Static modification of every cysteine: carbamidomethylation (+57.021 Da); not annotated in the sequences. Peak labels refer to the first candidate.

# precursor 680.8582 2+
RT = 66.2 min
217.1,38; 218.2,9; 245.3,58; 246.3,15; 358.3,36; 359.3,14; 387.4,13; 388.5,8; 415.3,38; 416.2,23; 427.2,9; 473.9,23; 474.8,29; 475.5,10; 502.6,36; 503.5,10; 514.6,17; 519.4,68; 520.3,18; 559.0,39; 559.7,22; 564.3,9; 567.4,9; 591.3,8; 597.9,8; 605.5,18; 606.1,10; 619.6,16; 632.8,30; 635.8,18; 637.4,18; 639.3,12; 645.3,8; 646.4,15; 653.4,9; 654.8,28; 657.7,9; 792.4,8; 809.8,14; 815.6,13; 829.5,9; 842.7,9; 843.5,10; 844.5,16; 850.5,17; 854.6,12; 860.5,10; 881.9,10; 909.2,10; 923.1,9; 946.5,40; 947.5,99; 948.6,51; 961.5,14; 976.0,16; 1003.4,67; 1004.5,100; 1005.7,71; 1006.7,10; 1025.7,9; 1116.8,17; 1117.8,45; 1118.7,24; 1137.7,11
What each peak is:
y4: 519.4
y6: 792.4
y8: 946.5
y8++: 473.9
y9: 1003.4
y9++: 502.6
y10: 1116.8
y10++: 559.0
b2: 245.3
b3: 358.3
b4: 415.3
b8: 842.7
a2: 217.1
a4: 387.4
y4 isotope: 520.3
Peptide candidates:
#1 PFIGPGCLPQFK: very strong, 99%
Modified residues: only the fixed ones
Molecular formula: C65H97N15O15S
Precursor error: +0.7 ppm
Explained intensity: 34%
Backbone bonds with an ion: 5 of 11
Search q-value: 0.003
Stretches of unproven order: P1-F2, P5-G6, C7-L8, P9-K12

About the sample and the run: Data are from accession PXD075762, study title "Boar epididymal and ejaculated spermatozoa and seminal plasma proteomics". Sample: Sus scrofa domesticus. The sample: strain: Pietrain; material: ejaculated spermatozoa; health: mature fertile; fraction: gel band 3; extract: SDS extraction, SDS-PAGE in-gel tryptic digest. The peptides come from proteins digested with trypsin. For these measurements the instrument was LTQ Orbitrap Velos and fragmentation was done by CID. Fragments were measured at unit resolution, so match them within 0.5 m/z.